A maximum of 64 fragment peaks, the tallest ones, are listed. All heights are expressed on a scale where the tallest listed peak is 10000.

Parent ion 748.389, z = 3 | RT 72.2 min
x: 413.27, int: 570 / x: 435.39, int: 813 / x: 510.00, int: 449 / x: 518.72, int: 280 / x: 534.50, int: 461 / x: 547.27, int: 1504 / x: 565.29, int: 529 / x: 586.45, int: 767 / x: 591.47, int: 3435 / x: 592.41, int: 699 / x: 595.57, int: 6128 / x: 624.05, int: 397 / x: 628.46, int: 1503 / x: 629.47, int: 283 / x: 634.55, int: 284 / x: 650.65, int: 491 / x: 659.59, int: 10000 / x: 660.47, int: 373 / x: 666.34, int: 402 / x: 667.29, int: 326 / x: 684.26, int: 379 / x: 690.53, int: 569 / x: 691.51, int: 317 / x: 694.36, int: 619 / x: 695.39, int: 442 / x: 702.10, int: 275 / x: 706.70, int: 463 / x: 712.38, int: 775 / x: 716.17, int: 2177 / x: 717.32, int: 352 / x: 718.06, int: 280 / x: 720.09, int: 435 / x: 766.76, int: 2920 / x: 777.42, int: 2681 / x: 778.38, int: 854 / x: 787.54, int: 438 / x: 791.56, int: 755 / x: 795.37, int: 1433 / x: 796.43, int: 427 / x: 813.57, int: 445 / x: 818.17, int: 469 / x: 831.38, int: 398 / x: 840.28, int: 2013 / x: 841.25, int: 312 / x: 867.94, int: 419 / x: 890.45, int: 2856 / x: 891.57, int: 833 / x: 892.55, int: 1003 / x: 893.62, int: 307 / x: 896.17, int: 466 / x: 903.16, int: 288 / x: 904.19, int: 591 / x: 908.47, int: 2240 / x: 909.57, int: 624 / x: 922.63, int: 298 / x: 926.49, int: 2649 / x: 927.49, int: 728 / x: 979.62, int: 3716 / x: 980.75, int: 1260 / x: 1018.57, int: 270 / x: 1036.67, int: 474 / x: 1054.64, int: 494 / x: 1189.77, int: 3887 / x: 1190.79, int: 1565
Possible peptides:
1. ERC(+47.98)QFTLKPISDSVGVFLR	fairly high
Chemical formula: C98H159N27O31S | Calculated monoisotopic mass: 2242.1416 Da | Matched intensity: 74% | Bonds covered: 11 of 18 | Measured neutral mass: 2242.145 Da
Fragment matches: 435.39 (y3), 534.50 (y4), 547.27 (b4-H2O or y10 2+), 565.29 (b4), 591.47 (y5), 592.41 (y5 isotope), 595.57 (y11 2+), 659.59 (y12 2+), 690.53 (y6), 691.51 (y6 isotope), 694.36 (b5-H2O), 712.38 (b5), 716.17 (y13 2+), 766.76 (y14 2+), 777.42 (b13 2+ or y7), 795.37 (b6-H2O), 840.28 (y15 2+), 892.55 (y8), 893.62 (y8 isotope), 904.19 (y16 2+), 908.47 (b7-H2O), 909.57 (b7-H2O isotope), 926.49 (b7), 927.49 (b7 isotope), 979.62 (y9 or y17 2+), 1036.67 (b8-H2O), 1054.64 (b8), 1189.77 (y11), 1190.79 (y11 isotope)

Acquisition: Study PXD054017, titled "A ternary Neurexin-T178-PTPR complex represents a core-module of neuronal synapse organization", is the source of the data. The study's record names Mus musculus and Rattus norvegicus. Brain or neuron membrane fractions solubilized in CL-91, affinity-purified, run briefly on SDS-PAGE, lanes cut in two sections, in-gel trypsin digest; nanoLC C18, acetic acid/acetonitrile gradient, Orbitrap Elite (CID top10) or Q Exactive HF-X (HCD top25), positive mode. Sample details: material: brain membrane fraction; treatment: affinity purification with anti-NRX1-3; method: Orbitrap Elite, CID top10. Protease for the digest: trypsin. Fragmentation was carried out by CID. MS2 resolution: low (0.5 m/z tolerance).